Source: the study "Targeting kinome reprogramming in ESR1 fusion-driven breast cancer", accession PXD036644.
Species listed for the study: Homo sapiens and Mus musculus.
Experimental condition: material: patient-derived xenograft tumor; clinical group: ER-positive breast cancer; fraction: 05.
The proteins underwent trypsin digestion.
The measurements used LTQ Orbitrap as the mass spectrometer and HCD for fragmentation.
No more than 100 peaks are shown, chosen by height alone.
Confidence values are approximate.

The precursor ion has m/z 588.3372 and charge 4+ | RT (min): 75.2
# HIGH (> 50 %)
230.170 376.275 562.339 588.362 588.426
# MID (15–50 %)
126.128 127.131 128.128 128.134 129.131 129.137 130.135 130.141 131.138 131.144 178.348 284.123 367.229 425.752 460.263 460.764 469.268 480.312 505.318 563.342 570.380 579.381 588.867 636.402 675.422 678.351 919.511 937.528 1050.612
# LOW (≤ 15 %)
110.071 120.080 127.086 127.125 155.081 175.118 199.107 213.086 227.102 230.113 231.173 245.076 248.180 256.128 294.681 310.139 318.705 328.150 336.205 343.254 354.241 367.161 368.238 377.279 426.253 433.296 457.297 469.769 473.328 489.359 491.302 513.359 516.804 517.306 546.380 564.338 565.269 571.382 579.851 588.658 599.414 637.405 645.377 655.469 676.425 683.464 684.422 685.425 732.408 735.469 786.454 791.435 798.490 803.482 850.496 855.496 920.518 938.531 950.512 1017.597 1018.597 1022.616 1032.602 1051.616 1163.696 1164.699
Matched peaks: y1 376.275, y2 505.318, y3 562.339, y4 675.422, y5 803.482, b1 367.229, b2 480.312, b3 579.381, b4 636.402, b4++ 318.705, b5 735.469, b5++ 368.238, b6 850.496, b6++ 425.752, b7 937.528, b7++ 469.268, b8 1050.612, b9 1163.696, y5-NH3 786.454, b7-H2O 919.511, b7-H2O++ 460.263, b8-H2O 1032.602, b8-H2O++ 516.804, a8 1022.616, internal-GP-CO 127.086, internal-GP 155.081, internal-PE-CO 199.107, internal-PE 227.102, internal-TQ 230.113, internal-GPE 284.123, internal-PET-H2O 310.139, internal-PET 328.150, immonium H 110.071, tag ion 230.170, reporter ion 126.128, reporter ion 127.125, reporter ion 127.131, reporter ion 128.128, reporter ion 128.134, reporter ion 129.131, reporter ion 129.137, reporter ion 130.135, reporter ion 130.141, reporter ion 131.138, reporter ion 131.144, tag ion M+1 231.173, y1 M+1 377.279, b6++ M+1 426.253, b7-H2O++ M+1 460.764, b7++ M+1 469.769, b8-H2O++ M+1 517.306, y3 M+1 563.342, b4 M+1 637.405, y4 M+1 676.425, b7-H2O M+1 920.518, b7 M+1 938.531, b8 M+1 1051.616, b9 M+1 1164.699
Best hit: [+229.1629]-HLVGVDSLIGPETQIGEK[+229.1629]
Confidence in the match: secure, 99%
Close rivals: none found
Formula: C99[13C]8H178N24[15N]2O32 | Mass error: -4.8 ppm | Share of listed intensity explained: 68% | Cleavages seen: 14 of 17 | Protein: Translation initiation factor eIF2B subunit gamma (EIF2B3, Q9NR50) | Observed mass: 2349.320 Da | Order taken from the database: G10-T13